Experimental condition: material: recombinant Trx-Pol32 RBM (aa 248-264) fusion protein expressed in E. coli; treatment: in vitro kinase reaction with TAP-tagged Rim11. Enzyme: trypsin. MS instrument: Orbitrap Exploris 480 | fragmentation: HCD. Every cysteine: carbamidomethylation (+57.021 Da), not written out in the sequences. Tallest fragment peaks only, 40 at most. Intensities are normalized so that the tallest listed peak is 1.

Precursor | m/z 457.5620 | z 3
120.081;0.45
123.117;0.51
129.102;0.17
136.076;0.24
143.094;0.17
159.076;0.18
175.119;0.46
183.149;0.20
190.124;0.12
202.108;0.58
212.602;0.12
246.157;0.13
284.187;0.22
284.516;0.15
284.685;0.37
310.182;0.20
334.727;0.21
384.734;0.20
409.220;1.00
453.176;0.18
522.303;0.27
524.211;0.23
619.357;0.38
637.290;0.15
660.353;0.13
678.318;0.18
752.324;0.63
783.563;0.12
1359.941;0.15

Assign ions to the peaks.
175.12 -> y1+ +R; 246.16 -> y2+ +A; 409.22 -> y3+ +Y; 522.30 -> y4+ +I; 619.36 -> y5+ +P; 310.18 -> y5++; 453.18 -> b4+; 524.21 -> b5+ +A; 637.29 -> b6+ +L; 752.32 -> b7+ +D; 159.08 -> a2+; 136.08 -> imm(Y)

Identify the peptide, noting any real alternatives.
  DAEHALDPIYAR (prob. 99%)

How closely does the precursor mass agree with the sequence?
m/z (calc) = 457.5615; error = +1.1 ppm.

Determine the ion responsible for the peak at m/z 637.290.
m/z 637.290 is identified as b6+, representing the first 6 residues (DAEHAL), charge 1+.